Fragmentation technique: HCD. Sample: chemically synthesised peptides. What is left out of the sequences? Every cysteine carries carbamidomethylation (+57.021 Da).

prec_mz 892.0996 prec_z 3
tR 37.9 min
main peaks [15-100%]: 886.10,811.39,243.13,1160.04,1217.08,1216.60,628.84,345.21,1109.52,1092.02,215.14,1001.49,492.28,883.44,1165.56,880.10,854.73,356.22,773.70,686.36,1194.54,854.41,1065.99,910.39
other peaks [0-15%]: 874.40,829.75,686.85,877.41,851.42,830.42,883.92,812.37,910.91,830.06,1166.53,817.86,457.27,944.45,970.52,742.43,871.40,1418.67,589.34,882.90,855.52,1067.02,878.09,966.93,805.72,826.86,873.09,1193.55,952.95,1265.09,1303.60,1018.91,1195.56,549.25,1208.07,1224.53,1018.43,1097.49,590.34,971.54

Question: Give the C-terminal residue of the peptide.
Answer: Lysine, written K.

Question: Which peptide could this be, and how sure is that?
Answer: LEITSENGEKSDDGTQDLLHFPTK [secure, 99%]

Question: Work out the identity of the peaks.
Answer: 215.14: a(2) | 243.13: b(2) | 345.21: y(3) | 356.22: b(3) | 457.27: b(4) | 492.28: y(4) | 628.84: y(11)++ | 686.36: y(12)++ | 742.43: y(6) | 773.70: y(21)+++ | 811.39: y(22)+++ | 851.42: y(15)++ | 855.52: y(7) | 886.10: p-H2O+++ | 910.39: b(17)++ | 944.45: y(17)++ | 966.93: b(18)++ | 970.52: y(8) | 1001.49: y(18)++ | 1065.99: y(19)++ | 1092.02: b(20)++ | 1109.52: y(20)++ | 1160.04: y(21)++ | 1165.56: b(21)++ | 1208.07: y(22)-NH3++ | 1216.60: y(22)++ | 1303.60: b(12)